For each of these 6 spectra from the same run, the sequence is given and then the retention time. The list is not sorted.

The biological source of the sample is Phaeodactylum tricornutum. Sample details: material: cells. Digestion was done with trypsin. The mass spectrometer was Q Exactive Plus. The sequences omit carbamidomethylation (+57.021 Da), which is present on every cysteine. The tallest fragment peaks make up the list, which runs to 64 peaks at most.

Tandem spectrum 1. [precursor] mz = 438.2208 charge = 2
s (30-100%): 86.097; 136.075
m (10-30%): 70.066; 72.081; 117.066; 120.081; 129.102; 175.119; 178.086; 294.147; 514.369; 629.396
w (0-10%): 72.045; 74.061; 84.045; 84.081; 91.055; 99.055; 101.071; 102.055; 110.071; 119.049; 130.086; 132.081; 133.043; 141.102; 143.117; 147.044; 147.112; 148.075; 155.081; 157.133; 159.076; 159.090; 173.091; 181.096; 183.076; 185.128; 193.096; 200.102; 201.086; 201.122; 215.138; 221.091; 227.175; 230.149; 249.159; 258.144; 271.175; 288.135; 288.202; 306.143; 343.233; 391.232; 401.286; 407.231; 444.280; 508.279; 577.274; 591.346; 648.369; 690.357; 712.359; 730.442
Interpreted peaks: 147.112 is y(1) | 294.147 is y(2) | 407.231 is y(3) | 508.279 is y(4) | 221.091 is b(2) | 129.102 is y(1)-H2O | 130.086 is y(1)-NH3 | 230.149 is y(2)-CH4SO | 343.233 is y(3)-CH4SO | 444.280 is y(4)-CH4SO | 591.346 is y(5)-CH4SO | 648.369 is y(6)-CH4SO | 193.096 is a(2) | 215.138 is int TL | 288.135 is int GFT-H2O | 306.143 is int GFT | 74.061 is immonium T | 84.081 is immonium K-NH3 | 86.097 is immonium L/I | 120.081 is immonium F | 136.075 is immonium Y
Candidate: YGFTLM[Oxidation]K [confident, 99%]
Elution time: 35.3 minutes

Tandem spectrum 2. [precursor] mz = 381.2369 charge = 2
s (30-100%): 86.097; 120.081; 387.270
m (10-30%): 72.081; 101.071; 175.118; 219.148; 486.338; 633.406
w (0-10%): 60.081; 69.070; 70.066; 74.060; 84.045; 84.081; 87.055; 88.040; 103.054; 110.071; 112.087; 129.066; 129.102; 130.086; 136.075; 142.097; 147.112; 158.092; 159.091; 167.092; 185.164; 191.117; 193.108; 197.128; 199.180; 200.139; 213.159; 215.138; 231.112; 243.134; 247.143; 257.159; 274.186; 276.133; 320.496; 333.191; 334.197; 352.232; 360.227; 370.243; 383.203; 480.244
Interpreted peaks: 175.118 is y(1) | 274.186 is y(2) | 387.270 is y(3) | 486.338 is y(4) | 633.406 is y(5) | 129.066 is b(2) | 276.133 is b(3) | 158.092 is y(1)-NH3 | 257.159 is y(2)-NH3 | 370.243 is y(3)-NH3 | 101.071 is a(2) | 185.164 is int VL-CO | 213.159 is int VL | 219.148 is int FV-CO | 247.143 is int FV | 360.227 is int FVL | 72.081 is immonium V | 86.097 is immonium L/I | 112.087 is immonium R-NH3 | 120.081 is immonium F
Candidate: GAFVLVR [confident, 99%]
Elution time: 37.6 minutes

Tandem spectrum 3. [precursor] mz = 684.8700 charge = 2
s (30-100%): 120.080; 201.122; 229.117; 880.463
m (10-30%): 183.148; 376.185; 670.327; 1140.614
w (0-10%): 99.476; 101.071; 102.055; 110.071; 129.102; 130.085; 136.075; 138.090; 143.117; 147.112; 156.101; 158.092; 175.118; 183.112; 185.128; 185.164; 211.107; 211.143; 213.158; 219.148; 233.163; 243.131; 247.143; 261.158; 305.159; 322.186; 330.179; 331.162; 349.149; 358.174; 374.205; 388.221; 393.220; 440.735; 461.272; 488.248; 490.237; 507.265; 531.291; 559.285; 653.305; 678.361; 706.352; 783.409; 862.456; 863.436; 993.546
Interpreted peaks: 175.118 is y(1) | 322.186 is y(2) | 393.220 is y(3) | 507.265 is y(4) | 670.327 is y(5) | 783.409 is y(6) | 880.463 is y(7) | 440.735 is y(7)^2+ | 993.546 is y(8) | 1140.614 is y(9) | 229.117 is b(2) | 376.185 is b(3) | 158.092 is y(1)-NH3 | 305.159 is y(2)-NH3 | 490.237 is y(4)-NH3 | 653.305 is y(5)-NH3 | 863.436 is y(7)-NH3 | 211.107 is b(2)-H2O | 358.174 is b(3)-H2O | 102.055 is a(1) | 201.122 is a(2) | 183.148 is int LP-CO | 211.143 is int LP | 219.148 is int VF-CO | 233.163 is int FL-CO | 247.143 is int VF | 261.158 is int FL | 349.149 is int YNA | 374.205 is int PLY | 488.248 is int PLYN | 559.285 is int PLYNA | 706.352 is int PLYNAF | 120.080 is immonium F | 136.075 is immonium Y
Candidate: EVFLPLYNAFR [confident, 99%]
Elution time: 73.0 minutes

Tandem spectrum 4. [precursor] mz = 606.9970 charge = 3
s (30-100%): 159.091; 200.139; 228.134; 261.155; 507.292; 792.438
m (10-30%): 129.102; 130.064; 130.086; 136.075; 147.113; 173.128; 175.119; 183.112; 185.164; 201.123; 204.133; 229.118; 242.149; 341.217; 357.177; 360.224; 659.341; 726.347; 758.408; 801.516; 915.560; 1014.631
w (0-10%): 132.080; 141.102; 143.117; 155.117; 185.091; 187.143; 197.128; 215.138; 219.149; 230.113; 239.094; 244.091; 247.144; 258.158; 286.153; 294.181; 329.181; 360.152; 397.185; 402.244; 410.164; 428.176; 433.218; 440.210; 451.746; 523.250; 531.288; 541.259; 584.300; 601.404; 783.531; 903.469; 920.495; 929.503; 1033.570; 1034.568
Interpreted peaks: 147.113 is y(1) | 204.133 is y(2) | 261.155 is y(3) | 360.224 is y(4) | 507.292 is y(5) | 792.438 is y(7) | 920.495 is y(8) | 1033.570 is y(9) | 531.288 is y(14)^3+ | 228.134 is b(2) | 341.217 is b(3) | 584.300 is b(5) | 129.102 is y(1)-H2O | 130.086 is y(1)-NH3 | 903.469 is y(8)-NH3 | 200.139 is a(2) | 187.143 is int TL-CO | 197.128 is int TL-H2O | 215.138 is int TL | 219.149 is int VF-CO | 229.118 is int ID | 230.113 is int QT | 242.149 is int LQ | 244.091 is int DQ | 247.144 is int VF | 258.158 is int WV-CO | 286.153 is int WV | 357.177 is int IDQ | 159.091 is immonium W | 1034.568 is y(9) M+1
Candidate: NIIDQTTLQWVFVGGK [confident, 99%]
Probably mixed in: SIVNSIISLIR (2+, m/z 607.88): 175.119 is y(1) | 201.123 is b(2) | 601.404 is y(5) | 801.516 is y(7) | 915.560 is y(8) | 1014.631 is y(9)
Elution time: 77.9 minutes

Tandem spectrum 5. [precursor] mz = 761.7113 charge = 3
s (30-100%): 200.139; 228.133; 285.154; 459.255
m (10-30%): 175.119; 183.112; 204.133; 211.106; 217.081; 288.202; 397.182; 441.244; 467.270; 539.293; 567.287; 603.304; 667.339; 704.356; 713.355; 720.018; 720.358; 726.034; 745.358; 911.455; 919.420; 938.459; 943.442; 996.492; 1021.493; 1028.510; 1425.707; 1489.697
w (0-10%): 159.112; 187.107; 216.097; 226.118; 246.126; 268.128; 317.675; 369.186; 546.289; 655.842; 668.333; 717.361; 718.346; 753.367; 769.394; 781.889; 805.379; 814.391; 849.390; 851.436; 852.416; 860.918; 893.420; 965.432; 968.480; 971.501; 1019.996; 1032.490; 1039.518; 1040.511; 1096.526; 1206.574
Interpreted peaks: 204.133 is y(2) | 459.255 is y(5) | 546.289 is y(6) | 603.304 is y(7) | 704.356 is y(8) | 851.436 is y(9) | 938.459 is y(10) | 668.333 is y(13)^2+ | 1489.697 is y(15) | 745.358 is y(15)^2+ | 943.442 is y(19)^2+ | 1028.510 is y(21)^2+ | 228.133 is b(2) | 285.154 is b(3) | 1040.511 is b(21)^2+ | 187.107 is y(2)-NH3 | 441.244 is y(5)-H2O | 1021.493 is y(11)-CH4SO | 1425.707 is y(15)-CH4SO | 713.355 is y(15)-CH4SO^2+ | 805.379 is y(16)-NH3^2+ | 996.492 is y(21)-CH4SO^2+ | 1019.996 is y(21)-NH3^2+ | 211.106 is b(2)-NH3 | 268.128 is b(3)-NH3 | 781.889 is b(15)-NH3^2+ | 860.918 is b(17)-NH3^2+ | 200.139 is a(2) | 216.097 is int GTG | 397.182 is int TSAH
Candidate: NLGITSAHPGLHM[Oxidation]SFTGSPGTGK [confident, 98%]
Elution time: 30.9 minutes

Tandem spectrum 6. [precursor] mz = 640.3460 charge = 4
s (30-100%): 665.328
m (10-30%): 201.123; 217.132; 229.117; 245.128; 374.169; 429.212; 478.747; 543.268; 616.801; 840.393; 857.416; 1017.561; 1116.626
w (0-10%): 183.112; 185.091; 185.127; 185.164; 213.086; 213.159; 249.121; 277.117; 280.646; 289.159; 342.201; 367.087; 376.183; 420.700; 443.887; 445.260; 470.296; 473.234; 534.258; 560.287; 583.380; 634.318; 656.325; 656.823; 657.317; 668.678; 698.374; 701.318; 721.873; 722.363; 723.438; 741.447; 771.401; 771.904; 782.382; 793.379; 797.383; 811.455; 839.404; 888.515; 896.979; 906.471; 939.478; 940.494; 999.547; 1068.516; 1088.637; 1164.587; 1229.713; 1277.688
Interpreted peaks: 289.159 is y(2) | 445.260 is y(3) | 560.287 is y(4) | 280.646 is y(4)^2+ | 857.416 is y(7) | 429.212 is y(7)^2+ | 478.747 is y(8)^2+ | 543.268 is y(9)^2+ | 616.801 is y(10)^2+ | 665.328 is y(11)^2+ | 443.887 is y(11)^3+ | 721.873 is y(12)^2+ | 771.401 is y(13)^2+ | 470.296 is b(4) | 583.380 is b(5) | 741.447 is b(7) | 888.515 is b(8) | 1017.561 is b(9) | 1116.626 is b(10) | 1229.713 is b(11) | 839.404 is y(7)-H2O | 840.393 is y(7)-NH3 | 420.700 is y(7)-NH3^2+ | 534.258 is y(9)-H2O^2+ | 656.325 is y(11)-H2O^2+ | 656.823 is y(11)-NH3^2+ | 723.438 is b(7)-H2O | 999.547 is b(9)-H2O | 1088.637 is a(10) | 185.164 is int VI-CO | 201.123 is int ID-CO | 213.159 is int VI | 217.132 is int PF-CO | 229.117 is int ID | 245.128 is int PF | 249.121 is int TF | 277.117 is int FE | 342.201 is int LID | 374.169 is int PFE | 376.183 is int FEV | 473.234 is int PFEV | 771.904 is y(13)^2+ M+1
Candidate: KLIDLGTFEVIPFEVPAEDRNR [confident, 99%]
Elution time: 69.2 minutes